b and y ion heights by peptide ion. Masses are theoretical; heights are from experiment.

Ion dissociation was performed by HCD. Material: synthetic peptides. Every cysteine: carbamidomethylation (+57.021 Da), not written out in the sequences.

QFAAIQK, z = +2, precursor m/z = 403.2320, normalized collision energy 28
Mz 677.398 Int 13.0 <y6>
Mz 659.351 Int 4.0 <b6>
Mz 530.330 Int 100.0 <y5>
Mz 459.293 Int 64.0 <y4>
Mz 418.208 Int 3.0 <b4>
Mz 388.255 Int 50.0 <y3>
Mz 347.171 Int 2.0 <b3>
Mz 339.203 Int 3.0 <y6^2+>
Mz 276.134 Int 6.0 <b2>
Mz 275.171 Int 33.0 <y2>
Mz 265.668 Int 9.0 <y5^2+>
Mz 147.113 Int 34.0 <y1>

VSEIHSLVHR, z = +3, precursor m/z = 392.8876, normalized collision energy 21
Mz 748.421 Int 2.0 <y6>
Mz 611.362 Int 5.0 <y5>
Mz 539.294 Int 100.0 <y9^2+>
Mz 524.330 Int 2.0 <y4>
Mz 495.778 Int 16.0 <y8^2+>
Mz 431.256 Int 7.0 <y7^2+>
Mz 411.246 Int 2.0 <y3>
Mz 374.714 Int 9.0 <y6^2+>
Mz 312.178 Int 2.0 <y2>
Mz 187.108 Int 4.0 <b2>
Mz 175.119 Int 2.0 <y1>

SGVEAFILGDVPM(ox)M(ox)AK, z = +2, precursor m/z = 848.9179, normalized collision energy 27
Mz 1453.707 Int 2.0 <y13>
Mz 1324.664 Int 9.0 <y12>
Mz 1253.627 Int 24.0 <y11>
Mz 1106.558 Int 33.0 <y10>
Mz 1088.562 Int 6.0 <b11>
Mz 993.474 Int 77.0 <y9>
Mz 989.494 Int 6.0 <b10>
Mz 880.390 Int 100.0 <y8>
Mz 874.467 Int 3.0 <b9>
Mz 823.369 Int 16.0 <y7>
Mz 817.445 Int 19.0 <b8>
Mz 708.342 Int 25.0 <y6>
Mz 704.361 Int 40.0 <b7>
Mz 609.273 Int 75.0 <y5>
Mz 591.277 Int 48.0 <b6>
Mz 444.209 Int 23.0 <b5>
Mz 373.172 Int 11.0 <b4>
Mz 365.185 Int 4.0 <y3>
Mz 244.129 Int 11.0 <b3>
Mz 218.150 Int 3.0 <y2>
Mz 147.113 Int 3.0 <y1>

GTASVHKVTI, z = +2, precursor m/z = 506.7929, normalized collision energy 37
Mz 881.484 Int 8.0 <b9>
Mz 854.509 Int 16.0 <y8>
Mz 783.472 Int 18.0 <y7>
Mz 780.436 Int 26.0 <b8>
Mz 696.440 Int 13.0 <y6>
Mz 681.368 Int 42.0 <b7>
Mz 597.372 Int 77.0 <y5>
Mz 553.273 Int 25.0 <b6>
Mz 478.282 Int 3.0 <y9^2+>
Mz 460.313 Int 57.0 <y4>
Mz 441.246 Int 6.0 <b9^2+>
Mz 427.758 Int 19.0 <y8^2+>
Mz 392.240 Int 23.0 <y7^2+>
Mz 390.722 Int 6.0 <b8^2+>
Mz 348.724 Int 17.0 <y6^2+>
Mz 341.188 Int 9.0 <b7^2+>
Mz 317.146 Int 16.0 <b4>
Mz 299.190 Int 24.0 <y5^2+>
Mz 233.150 Int 94.0 <y2>
Mz 230.114 Int 6.0 <b3>
Mz 159.076 Int 100.0 <b2>
Mz 132.102 Int 44.0 <y1>

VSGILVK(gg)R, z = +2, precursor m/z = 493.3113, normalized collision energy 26
Mz 886.547 Int 24.0 <y7>
Mz 799.515 Int 34.0 <y6>
Mz 742.493 Int 6.0 <y5>
Mz 629.409 Int 100.0 <y4>
Mz 516.325 Int 32.0 <y3>
Mz 470.297 Int 6.0 <b5>
Mz 443.777 Int 12.0 <y7^2+>
Mz 417.257 Int 30.0 <y2>
Mz 400.261 Int 5.0 <y6^2+>
Mz 371.750 Int 2.0 <y5^2+>
Mz 357.213 Int 11.0 <b4>
Mz 315.208 Int 11.0 <y4^2+>
Mz 244.129 Int 9.0 <b3>
Mz 187.108 Int 16.0 <b2>
Mz 175.119 Int 23.0 <y1>